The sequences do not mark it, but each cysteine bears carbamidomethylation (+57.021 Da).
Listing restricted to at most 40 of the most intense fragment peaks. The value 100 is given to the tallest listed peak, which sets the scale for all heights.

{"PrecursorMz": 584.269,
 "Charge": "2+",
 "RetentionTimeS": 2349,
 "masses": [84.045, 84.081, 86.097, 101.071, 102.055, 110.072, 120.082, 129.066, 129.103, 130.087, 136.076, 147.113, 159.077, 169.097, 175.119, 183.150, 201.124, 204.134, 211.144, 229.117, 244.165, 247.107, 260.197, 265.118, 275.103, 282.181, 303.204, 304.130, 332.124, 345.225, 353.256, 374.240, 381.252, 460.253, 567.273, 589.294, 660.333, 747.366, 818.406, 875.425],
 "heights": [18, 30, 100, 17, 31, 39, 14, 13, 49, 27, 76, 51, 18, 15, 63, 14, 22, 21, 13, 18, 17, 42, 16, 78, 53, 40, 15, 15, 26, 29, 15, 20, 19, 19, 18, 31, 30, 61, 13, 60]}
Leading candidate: EYGASAEDVAR, probability 0.99
Modified residues: none | Matched intensity: 50% | Neutral mass: 1166.523 Da | Cleavage: one end was not made by the enzyme | Order not shown by the fragments: E1-Y2, V9-A10
Interpreted peaks:
mz,ion
84.045,Imm-E-H2O
101.071,int. GA-CO
102.055,a1
129.066,int. GA
136.076,Imm-Y
159.077,int. AS
175.119,y1
265.118,a2
275.103,b2-H2O
332.124,b3-H2O
345.225,y3
460.253,y4
589.294,y5
660.333,y6
747.366,y7
818.406,y8
875.425,y9

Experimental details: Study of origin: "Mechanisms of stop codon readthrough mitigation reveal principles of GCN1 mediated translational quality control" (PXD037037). Organisms in this study: Caenorhabditis elegans and Homo sapiens. The digesting enzyme was trypsin. The spectra come from Q Exactive HF, and fragmentation was by HCD.